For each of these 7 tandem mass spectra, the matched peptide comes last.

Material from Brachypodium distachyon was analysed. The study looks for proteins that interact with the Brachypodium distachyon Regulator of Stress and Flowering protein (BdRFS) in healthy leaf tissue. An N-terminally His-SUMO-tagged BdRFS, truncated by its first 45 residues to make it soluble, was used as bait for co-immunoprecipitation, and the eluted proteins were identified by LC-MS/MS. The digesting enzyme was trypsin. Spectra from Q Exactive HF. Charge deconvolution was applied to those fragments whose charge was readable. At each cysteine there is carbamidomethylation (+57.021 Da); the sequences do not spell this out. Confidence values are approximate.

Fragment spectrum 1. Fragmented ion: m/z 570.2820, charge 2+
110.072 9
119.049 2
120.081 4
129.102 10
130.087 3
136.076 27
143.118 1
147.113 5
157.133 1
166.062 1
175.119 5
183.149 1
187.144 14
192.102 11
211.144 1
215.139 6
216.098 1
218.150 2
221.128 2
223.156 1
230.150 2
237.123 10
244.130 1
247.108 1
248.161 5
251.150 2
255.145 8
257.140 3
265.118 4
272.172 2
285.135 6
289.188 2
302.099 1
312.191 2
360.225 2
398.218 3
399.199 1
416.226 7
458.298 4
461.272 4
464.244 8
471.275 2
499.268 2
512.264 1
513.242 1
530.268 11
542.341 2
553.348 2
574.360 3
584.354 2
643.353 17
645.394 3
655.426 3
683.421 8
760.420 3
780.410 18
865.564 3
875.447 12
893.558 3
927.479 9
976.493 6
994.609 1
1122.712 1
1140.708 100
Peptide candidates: {"YTDDALTAAAK": "99%"}
Source protein: Clp R domain-containing protein (LOC100833605, A0A0Q3JMQ4); Species: Brachypodium distachyon
Identified fragments:
110.072 9 ?
119.049 2 ?
120.081 4 ?
129.102 10 y1-H2O
130.087 3 y1-NH3
136.076 27 immonium Y
143.118 1 ?
147.113 5 y1
157.133 1 ?
166.062 1 ?
175.119 5 ?
183.149 1 ?
187.144 14 ?
192.102 11 ?
211.144 1 ?
215.139 6 ?
216.098 1 ?
218.150 2 y2
221.128 2 ?
223.156 1 ?
230.150 2 ?
237.123 10 a2
244.130 1 int. TAA
247.108 1 b2-H2O
248.161 5 ?
251.150 2 ?
255.145 8 ?
257.140 3 ?
265.118 4 b2
272.172 2 ?
285.135 6 ?
289.188 2 y3
302.099 1 int. DDA
312.191 2 ?
360.225 2 y4
398.218 3 ?
399.199 1 ?
416.226 7 ?
458.298 4 ?
461.272 4 y5
464.244 8 ?
471.275 2 ?
499.268 2 ?
512.264 1 ?
513.242 1 ?
530.268 11 ?
542.341 2 ?
553.348 2 ?
574.360 3 y6
584.354 2 ?
643.353 17 ?
645.394 3 y7
655.426 3 ?
683.421 8 ?
760.420 3 y8
780.410 18 ?
865.564 3 ?
875.447 12 y9
893.558 3 ?
927.479 9 ?
976.493 6 y10
994.609 1 ?
1122.712 1 ?
1140.708 100 ?

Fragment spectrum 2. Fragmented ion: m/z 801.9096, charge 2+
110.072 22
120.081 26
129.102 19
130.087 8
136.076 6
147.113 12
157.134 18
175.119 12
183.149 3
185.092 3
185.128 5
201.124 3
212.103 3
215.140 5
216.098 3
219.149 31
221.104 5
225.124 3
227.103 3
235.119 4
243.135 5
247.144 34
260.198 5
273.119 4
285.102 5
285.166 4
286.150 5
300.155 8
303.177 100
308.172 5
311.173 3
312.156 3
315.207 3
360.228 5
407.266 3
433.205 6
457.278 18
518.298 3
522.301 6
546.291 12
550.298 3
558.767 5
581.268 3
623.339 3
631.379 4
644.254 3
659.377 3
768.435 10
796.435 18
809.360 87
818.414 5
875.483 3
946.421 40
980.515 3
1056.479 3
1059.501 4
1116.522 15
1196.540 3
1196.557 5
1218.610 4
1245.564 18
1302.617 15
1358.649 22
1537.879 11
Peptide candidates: {"M(ox)HANHFLITDFLK": "90%"}
Identified fragments:
110.072 22 immonium H
120.081 26 immonium F
129.102 19 y1-H2O
130.087 8 y1-NH3
136.076 6 ?
147.113 12 y1
157.134 18 ?
175.119 12 ?
183.149 3 ?
185.092 3 ?
185.128 5 ?
201.124 3 ?
212.103 3 ?
215.140 5 ?
216.098 3 ?
219.149 31 ?
221.104 5 b2-CH4SO
225.124 3 ?
227.103 3 ?
235.119 4 ?
243.135 5 ?
247.144 34 ?
260.198 5 y2
273.119 4 ?
285.102 5 b2
285.166 4 ?
286.150 5 ?
300.155 8 ?
303.177 100 ?
308.172 5 ?
311.173 3 ?
312.156 3 ?
315.207 3 ?
360.228 5 ?
407.266 3 y3
433.205 6 ?
457.278 18 ?
518.298 3 ?
522.301 6 y4
546.291 12 ?
550.298 3 ?
558.767 5 ?
581.268 3 ?
623.339 3 y5
631.379 4 ?
644.254 3 ?
659.377 3 ?
768.435 10 ?
796.435 18 ?
809.360 87 ?
818.414 5 ?
875.483 3 ?
946.421 40 ?
980.515 3 ?
1056.479 3 ?
1059.501 4 ?
1116.522 15 ?
1196.540 3 ?
1196.557 5 b10
1218.610 4 ?
1245.564 18 ?
1302.617 15 ?
1358.649 22 ?
1537.879 11 ?

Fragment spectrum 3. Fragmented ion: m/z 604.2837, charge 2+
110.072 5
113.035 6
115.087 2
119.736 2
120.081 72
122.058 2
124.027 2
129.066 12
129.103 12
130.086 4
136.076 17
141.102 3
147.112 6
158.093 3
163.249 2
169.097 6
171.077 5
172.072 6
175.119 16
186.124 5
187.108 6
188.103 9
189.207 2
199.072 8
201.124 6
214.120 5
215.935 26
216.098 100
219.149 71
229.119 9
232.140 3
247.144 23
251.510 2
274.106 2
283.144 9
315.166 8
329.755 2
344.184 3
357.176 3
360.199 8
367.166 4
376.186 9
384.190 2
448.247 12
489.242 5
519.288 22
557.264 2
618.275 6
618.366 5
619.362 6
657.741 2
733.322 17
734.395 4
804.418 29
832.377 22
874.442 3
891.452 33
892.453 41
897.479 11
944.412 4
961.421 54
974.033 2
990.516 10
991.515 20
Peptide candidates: {"FVEVDEEQGR": "99%"}
Source protein: Small ribosomal subunit protein bS1c (LOC100823611, I1H638); Species: Brachypodium distachyon
Identified fragments:
110.072 5 ?
113.035 6 ?
115.087 2 ?
119.736 2 ?
120.081 72 immonium F
122.058 2 ?
124.027 2 ?
129.066 12 ?
129.103 12 ?
130.086 4 ?
136.076 17 ?
141.102 3 ?
147.112 6 ?
158.093 3 y1-NH3
163.249 2 ?
169.097 6 ?
171.077 5 ?
172.072 6 ?
175.119 16 y1
186.124 5 ?
187.108 6 ?
188.103 9 ?
189.207 2 ?
199.072 8 ?
201.124 6 ?
214.120 5 ?
215.935 26 ?
216.098 100 ?
219.149 71 a2
229.119 9 ?
232.140 3 y2
247.144 23 b2
251.510 2 ?
274.106 2 ?
283.144 9 ?
315.166 8 ?
329.755 2 ?
344.184 3 ?
357.176 3 ?
360.199 8 y3
367.166 4 y6++
376.186 9 b3
384.190 2 ?
448.247 12 ?
489.242 5 y4
519.288 22 ?
557.264 2 ?
618.275 6 y5
618.366 5 ?
619.362 6 ?
657.741 2 ?
733.322 17 y6
734.395 4 ?
804.418 29 ?
832.377 22 y7
874.442 3 ?
891.452 33 ?
892.453 41 ?
897.479 11 ?
944.412 4 y8-NH3
961.421 54 y8
974.033 2 ?
990.516 10 ?
991.515 20 ?

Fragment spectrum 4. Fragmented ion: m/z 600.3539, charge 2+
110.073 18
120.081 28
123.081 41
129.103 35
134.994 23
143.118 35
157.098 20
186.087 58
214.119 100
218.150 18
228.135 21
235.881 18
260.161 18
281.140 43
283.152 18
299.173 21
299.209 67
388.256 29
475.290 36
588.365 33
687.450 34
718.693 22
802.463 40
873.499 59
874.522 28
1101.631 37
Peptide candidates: {"VGGLADVISGLAK": "99%"}
Source protein: Starch synthase, chloroplastic/amyloplastic (LOC100836636, I1HH88); Species: Brachypodium distachyon
Identified fragments:
110.073 18 ?
120.081 28 ?
123.081 41 ?
129.103 35 a2
134.994 23 ?
143.118 35 ?
157.098 20 b2
186.087 58 ?
214.119 100 b3
218.150 18 y2
228.135 21 int. GGL
235.881 18 ?
260.161 18 ?
281.140 43 ?
283.152 18 ?
299.173 21 int. GGLA
299.209 67 ?
388.256 29 y4
475.290 36 y5
588.365 33 y6
687.450 34 y7
718.693 22 ?
802.463 40 y8
873.499 59 y9
874.522 28 ?
1101.631 37 ?

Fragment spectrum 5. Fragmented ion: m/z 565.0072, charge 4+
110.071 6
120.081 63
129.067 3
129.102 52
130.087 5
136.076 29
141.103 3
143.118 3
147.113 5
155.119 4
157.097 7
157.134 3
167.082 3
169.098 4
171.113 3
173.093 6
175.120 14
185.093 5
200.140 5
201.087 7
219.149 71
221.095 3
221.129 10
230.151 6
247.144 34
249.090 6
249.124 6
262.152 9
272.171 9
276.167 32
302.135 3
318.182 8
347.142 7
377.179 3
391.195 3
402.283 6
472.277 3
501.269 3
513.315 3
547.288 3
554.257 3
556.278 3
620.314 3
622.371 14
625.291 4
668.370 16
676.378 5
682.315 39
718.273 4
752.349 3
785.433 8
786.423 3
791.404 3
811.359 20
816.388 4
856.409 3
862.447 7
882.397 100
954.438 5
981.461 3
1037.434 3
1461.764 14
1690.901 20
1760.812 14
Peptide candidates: {"M(ox)TTFEESERESEYGYVRK": "90%"}
Source protein: V-type proton ATPase catalytic subunit A (LOC100842214, I1GVU2); Species: Brachypodium distachyon
Identified fragments:
110.071 6 ?
120.081 63 immonium F
129.067 3 ?
129.102 52 y1-H2O
130.087 5 y1-NH3
136.076 29 immonium Y
141.103 3 ?
143.118 3 ?
147.113 5 y1
155.119 4 ?
157.097 7 ?
157.134 3 ?
167.082 3 ?
169.098 4 ?
171.113 3 ?
173.093 6 ?
175.120 14 ?
185.093 5 b2-CH4SO
200.140 5 ?
201.087 7 ?
219.149 71 ?
221.095 3 a2
221.129 10 ?
230.151 6 ?
247.144 34 ?
249.090 6 b2
249.124 6 ?
262.152 9 ?
272.171 9 ?
276.167 32 ?
302.135 3 ?
318.182 8 ?
347.142 7 ?
377.179 3 ?
391.195 3 ?
402.283 6 y3
472.277 3 ?
501.269 3 ?
513.315 3 ?
547.288 3 ?
554.257 3 ?
556.278 3 ?
620.314 3 ?
622.371 14 y5
625.291 4 ?
668.370 16 ?
676.378 5 ?
682.315 39 ?
718.273 4 ?
752.349 3 ?
785.433 8 y6
786.423 3 ?
791.404 3 ?
811.359 20 ?
816.388 4 y13++
856.409 3 ?
862.447 7 ?
882.397 100 ?
954.438 5 y15++
981.461 3 ?
1037.434 3 ?
1461.764 14 ?
1690.901 20 ?
1760.812 14 y14

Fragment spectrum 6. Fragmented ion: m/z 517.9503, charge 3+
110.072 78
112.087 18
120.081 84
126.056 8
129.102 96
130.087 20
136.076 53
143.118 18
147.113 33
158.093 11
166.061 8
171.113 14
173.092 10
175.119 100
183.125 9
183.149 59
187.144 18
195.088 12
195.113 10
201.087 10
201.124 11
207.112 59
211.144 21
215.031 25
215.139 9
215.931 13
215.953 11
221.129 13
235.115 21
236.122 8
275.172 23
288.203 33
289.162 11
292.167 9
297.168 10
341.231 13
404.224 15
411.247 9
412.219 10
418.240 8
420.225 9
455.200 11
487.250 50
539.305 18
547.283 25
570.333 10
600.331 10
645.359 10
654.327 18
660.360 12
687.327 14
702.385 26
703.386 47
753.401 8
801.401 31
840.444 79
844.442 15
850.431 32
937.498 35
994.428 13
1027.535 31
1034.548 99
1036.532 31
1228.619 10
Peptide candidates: {"IPISNPSDKLPDGAK": "99%"}
Source protein: acylaminoacyl-peptidase (LOC100824207, A0A0Q3LWL4); Species: Brachypodium distachyon
Identified fragments:
110.072 78 ?
112.087 18 ?
120.081 84 ?
126.056 8 ?
129.102 96 y1-H2O
130.087 20 y1-NH3
136.076 53 ?
143.118 18 ?
147.113 33 y1
158.093 11 ?
166.061 8 ?
171.113 14 ?
173.092 10 ?
175.119 100 ?
183.125 9 ?
183.149 59 a2
187.144 18 ?
195.088 12 ?
195.113 10 ?
201.087 10 ?
201.124 11 y2-NH3
207.112 59 ?
211.144 21 b2
215.031 25 ?
215.139 9 ?
215.931 13 ?
215.953 11 ?
221.129 13 ?
235.115 21 ?
236.122 8 ?
275.172 23 y3
288.203 33 ?
289.162 11 ?
292.167 9 ?
297.168 10 ?
341.231 13 ?
404.224 15 ?
411.247 9 ?
412.219 10 ?
418.240 8 ?
420.225 9 ?
455.200 11 ?
487.250 50 y5
539.305 18 ?
547.283 25 ?
570.333 10 ?
600.331 10 y6
645.359 10 ?
654.327 18 ?
660.360 12 ?
687.327 14 ?
702.385 26 ?
703.386 47 ?
753.401 8 ?
801.401 31 ?
840.444 79 ?
844.442 15 ?
850.431 32 ?
937.498 35 ?
994.428 13 ?
1027.535 31 y10
1034.548 99 ?
1036.532 31 ?
1228.619 10 y12

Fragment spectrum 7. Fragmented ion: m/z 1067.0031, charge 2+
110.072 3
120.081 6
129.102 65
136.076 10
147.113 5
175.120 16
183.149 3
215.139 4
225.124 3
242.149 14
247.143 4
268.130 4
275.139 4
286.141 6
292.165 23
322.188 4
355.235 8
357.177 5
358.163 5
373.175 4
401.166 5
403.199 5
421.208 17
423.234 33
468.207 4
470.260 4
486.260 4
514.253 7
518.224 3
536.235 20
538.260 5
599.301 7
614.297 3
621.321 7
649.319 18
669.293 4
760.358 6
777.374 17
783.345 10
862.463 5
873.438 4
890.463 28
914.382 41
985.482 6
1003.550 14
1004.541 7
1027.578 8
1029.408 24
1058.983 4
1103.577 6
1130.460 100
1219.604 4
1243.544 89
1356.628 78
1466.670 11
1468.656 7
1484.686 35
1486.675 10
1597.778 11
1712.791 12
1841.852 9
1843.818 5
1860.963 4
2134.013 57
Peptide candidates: {"YKEDLQLITDMNMDTFR": "99%"}
Source protein: Beta-glucosidase (LOC100822045, I1I8G4); Species: Brachypodium distachyon
Identified fragments:
110.072 3 ?
120.081 6 immonium F
129.102 65 ?
136.076 10 immonium Y
147.113 5 ?
175.120 16 y1
183.149 3 ?
215.139 4 int. IT
225.124 3 ?
242.149 14 int. LQ
247.143 4 ?
268.130 4 ?
275.139 4 b2-NH3
286.141 6 ?
292.165 23 b2
322.188 4 y2
355.235 8 int. LQL
357.177 5 int. DLQ
358.163 5 int. EDL
373.175 4 int. KED
401.166 5 ?
403.199 5 b3-H2O
421.208 17 b3
423.234 33 y3
468.207 4 ?
470.260 4 int. DLQL
486.260 4 ?
514.253 7 ?
518.224 3 b4-H2O
536.235 20 b4
538.260 5 y4
599.301 7 ?
614.297 3 ?
621.321 7 a5
649.319 18 b5
669.293 4 y5
760.358 6 b6-NH3
777.374 17 b6
783.345 10 y6
862.463 5 a7
873.438 4 b7-NH3
890.463 28 b7
914.382 41 y7
985.482 6 y16++
1003.550 14 b8
1004.541 7 ?
1027.578 8 ?
1029.408 24 y8
1058.983 4 ?
1103.577 6 ?
1130.460 100 y9
1219.604 4 b10
1243.544 89 y10
1356.628 78 y11
1466.670 11 y12-H2O
1468.656 7 ?
1484.686 35 y12
1486.675 10 ?
1597.778 11 y13
1712.791 12 y14
1841.852 9 y15
1843.818 5 ?
1860.963 4 ?
2134.013 57 ?